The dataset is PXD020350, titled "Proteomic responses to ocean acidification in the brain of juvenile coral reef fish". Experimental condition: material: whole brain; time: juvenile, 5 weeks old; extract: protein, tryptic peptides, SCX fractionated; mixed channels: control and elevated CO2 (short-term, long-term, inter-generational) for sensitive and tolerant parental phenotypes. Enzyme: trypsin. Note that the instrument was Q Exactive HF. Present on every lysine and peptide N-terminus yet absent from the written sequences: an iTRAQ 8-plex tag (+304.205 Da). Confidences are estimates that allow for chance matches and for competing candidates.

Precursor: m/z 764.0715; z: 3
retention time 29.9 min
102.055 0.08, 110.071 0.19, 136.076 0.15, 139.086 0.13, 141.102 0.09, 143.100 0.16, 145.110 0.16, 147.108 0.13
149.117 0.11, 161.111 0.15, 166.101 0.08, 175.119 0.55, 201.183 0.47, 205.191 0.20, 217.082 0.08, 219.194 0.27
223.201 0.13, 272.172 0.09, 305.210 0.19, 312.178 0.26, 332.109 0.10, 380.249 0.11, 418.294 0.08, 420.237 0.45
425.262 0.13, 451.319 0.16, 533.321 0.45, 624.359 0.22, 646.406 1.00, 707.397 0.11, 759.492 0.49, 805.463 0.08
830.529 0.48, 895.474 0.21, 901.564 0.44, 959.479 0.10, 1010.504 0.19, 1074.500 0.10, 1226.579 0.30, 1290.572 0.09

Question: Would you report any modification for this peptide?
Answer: Yes (oxidation on M13).

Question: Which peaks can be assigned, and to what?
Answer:
* 102.055 = immonium E
* 110.071 = immonium H
* 175.119 = y1
* 217.082 = SE internal
* 305.210 = intact tag
* 312.178 = y2
* 332.109 = SED internal
* 420.237 = b1
* 425.262 = y3
* 533.321 = b2
* 624.359 = y5
* 646.406 = b3
* 707.397 = y6-CH4SO
* 759.492 = b4
* 830.529 = b5
* 895.474 = y8-CH4SO
* 901.564 = b6
* 959.479 = y8
* 1010.504 = y9-CH4SO
* 1074.500 = y9
* 1226.579 = y11-CH4SO
* 1290.572 = y11

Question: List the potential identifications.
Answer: DILLAAVSEDSTM(ox)AQIHR - 0.99

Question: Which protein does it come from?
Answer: Dolichyl-diphosphooligosaccharide--protein glycosyltransferase subunit 2 (A0A3Q1FNR6), residues 109 to 126 (other genes whose proteins hold it: 1).

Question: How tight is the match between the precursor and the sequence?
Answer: By calculation the m/z is 764.0720, which means an error of -0.6 ppm.

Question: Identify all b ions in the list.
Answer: b1, b2, b3, b4, b5 and b6.

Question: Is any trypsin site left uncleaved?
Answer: No missed cleavages.